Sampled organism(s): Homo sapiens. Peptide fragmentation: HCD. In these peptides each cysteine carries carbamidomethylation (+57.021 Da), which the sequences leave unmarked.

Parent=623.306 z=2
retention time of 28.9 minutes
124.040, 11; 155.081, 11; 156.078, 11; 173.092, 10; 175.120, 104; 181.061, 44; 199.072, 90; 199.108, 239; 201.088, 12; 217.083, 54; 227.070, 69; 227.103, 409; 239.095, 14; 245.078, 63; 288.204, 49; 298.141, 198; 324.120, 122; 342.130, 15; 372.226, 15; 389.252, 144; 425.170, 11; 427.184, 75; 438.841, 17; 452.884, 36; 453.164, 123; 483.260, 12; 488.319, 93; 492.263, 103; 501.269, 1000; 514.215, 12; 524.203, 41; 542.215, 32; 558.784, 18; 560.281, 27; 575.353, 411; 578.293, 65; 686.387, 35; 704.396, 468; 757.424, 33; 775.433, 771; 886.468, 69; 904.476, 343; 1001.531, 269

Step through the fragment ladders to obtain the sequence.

The precursor appears at m/z 623.306 with charge 2+; its neutral mass is 1244.597 Da.

From a start of water plus a proton (19.018), the y ions read from the C-terminal end:
y1 175.120: +156.102 = R
y2 288.204: +113.084 = L/I
y3 389.252: +101.048 = T
y4 488.319: +99.067 = V
y5 575.353: +87.034 = S
y6 704.396: +129.043 = E
y7 775.433: +71.037 = A
y8 904.476: +129.043 = E
y9 1001.531: +97.055 = P
MH+ exceeds the last y ion by 244.07, corresponding to tentatively D + E, or M(+15.99) + P, order unknown

b-ion ladder, read starting at the N-terminus, from a single proton (1.007):
b2 245.078: +244.071 = tentatively D + E, or M(+15.99) + P, order unknown
b3 342.130: +97.052 = P
b5 542.215: +200.085 = tentatively A + E, order unknown

Result: [gap 244.071]PEAESVTLR, incomplete where a mass is shown. L stands for leucine or isoleucine, which have the same mass.

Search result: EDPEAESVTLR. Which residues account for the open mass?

244.071 Da is ED, whose residues add up to 244.070.
Peptide mass: 1244.588 Da (calculated).

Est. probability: 0.99
Peak assignments: 501.269 y9^2 | 775.433 y7 | 704.396 y6 | 575.353 y5 | 227.103 int PE | 904.476 y8 | 1001.531 y9 | 199.108 int PE-CO | 298.141 int PEA | 389.252 y3 | 453.164 b4-H2O | 324.120 b3-H2O | 175.120 y1 | 492.263 y9-H2O^2 | 488.319 y4 | 427.184 int PEAE | 227.070 b2-H2O | 886.468 y8-H2O | 245.078 b2 | 217.083 a2 | 288.204 y2 | 524.203 b5-H2O | 686.387 y6-H2O | 757.424 y7-H2O | 542.215 b5 | 558.784 y10^2 | 372.226 y3-NH3 | 342.130 b3 | 201.088 int EA | 514.215 a5 | 173.092 int EA-CO